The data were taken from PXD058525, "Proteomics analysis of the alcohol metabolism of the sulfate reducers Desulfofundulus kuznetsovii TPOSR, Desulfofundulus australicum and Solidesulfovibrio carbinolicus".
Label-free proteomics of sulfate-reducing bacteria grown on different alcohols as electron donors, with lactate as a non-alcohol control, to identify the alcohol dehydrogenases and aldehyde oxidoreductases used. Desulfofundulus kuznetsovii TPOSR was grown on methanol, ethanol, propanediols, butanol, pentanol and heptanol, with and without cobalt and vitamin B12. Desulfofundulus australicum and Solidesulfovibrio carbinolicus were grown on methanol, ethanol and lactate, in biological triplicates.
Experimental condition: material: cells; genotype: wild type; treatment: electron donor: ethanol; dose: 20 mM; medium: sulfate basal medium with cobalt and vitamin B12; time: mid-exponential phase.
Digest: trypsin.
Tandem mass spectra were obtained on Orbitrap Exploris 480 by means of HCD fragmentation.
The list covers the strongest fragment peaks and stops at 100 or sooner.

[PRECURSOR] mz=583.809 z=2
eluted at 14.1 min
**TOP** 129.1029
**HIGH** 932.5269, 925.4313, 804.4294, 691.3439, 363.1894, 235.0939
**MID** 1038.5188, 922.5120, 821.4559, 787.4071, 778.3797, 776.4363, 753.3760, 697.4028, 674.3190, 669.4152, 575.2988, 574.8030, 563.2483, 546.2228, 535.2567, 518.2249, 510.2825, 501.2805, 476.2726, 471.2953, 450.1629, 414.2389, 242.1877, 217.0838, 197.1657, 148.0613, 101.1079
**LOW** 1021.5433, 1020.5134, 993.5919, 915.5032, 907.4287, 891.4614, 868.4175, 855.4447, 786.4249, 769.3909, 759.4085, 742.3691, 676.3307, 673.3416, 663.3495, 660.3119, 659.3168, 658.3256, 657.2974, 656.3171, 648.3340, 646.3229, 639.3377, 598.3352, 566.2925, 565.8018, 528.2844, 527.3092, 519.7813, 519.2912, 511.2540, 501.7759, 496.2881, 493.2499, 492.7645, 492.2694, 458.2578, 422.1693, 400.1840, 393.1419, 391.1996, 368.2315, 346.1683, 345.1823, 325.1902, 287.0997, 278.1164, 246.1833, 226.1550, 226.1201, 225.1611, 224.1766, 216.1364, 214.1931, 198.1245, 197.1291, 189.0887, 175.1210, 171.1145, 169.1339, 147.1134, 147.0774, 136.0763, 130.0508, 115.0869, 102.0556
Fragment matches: 148.0613 [y1 +E], 235.0939 [y2 +S], 363.1894 [y3 +K], 476.2726 [y4 +L], 639.3377 [y5 +Y], 753.3760 [y6 +N], 868.4175 [y7 +D], 925.4313 [y8 +G], 1038.5188 [y9 +L], 242.1877 [b2 +KL], 414.2389 [b4 +GD], 528.2844 [b5 +N], 691.3439 [b6 +Y], 804.4294 [b7 +L], 932.5269 [b8 +K], 510.2825 [b9^2+ +S], 130.0508 [y1-H2O], 217.0838 [y2-H2O], 345.1823 [y3-H2O], 907.4287 [y8-H2O], 1020.5134 [y9-H2O], 224.1766 [b2-H2O], 225.1611 [b2-NH3], 511.2540 [b5-NH3], 674.3190 [b6-NH3], 786.4249 [b7-H2O], 787.4071 [b7-NH3], 915.5032 [b8-NH3], 501.2805 [b9-H2O^2+], 101.1079 [a1], 214.1931 [a2], 663.3495 [a6], 776.4363 [a7], 574.8030 [parent-H2O^2+], 575.2988 [parent-NH3^2+], 171.1145 [LG internal], 198.1245 [KS-H2O internal], 216.1364 [KS internal], 278.1164 [NY internal], 287.0997 [GDN internal], 391.1996 [NYL internal], 393.1419 [DNY internal], 400.1840 [LGDN internal], 450.1629 [GDNY internal], 102.0556 [immonium E], 136.0763 [immonium Y]
Putative peptide: KLGDNYLKSE (0.99)
PTMs: none; Elemental formula: C51H83N13O18; Matched intensity: 55%; Bonds covered: 9 of 9; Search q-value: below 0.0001; Source protein: Molybdopterin oxidoreductase (C3Y92_08230, A0A4P6HPV8); Residues: 243-252; Residues whose order the peaks leave open: none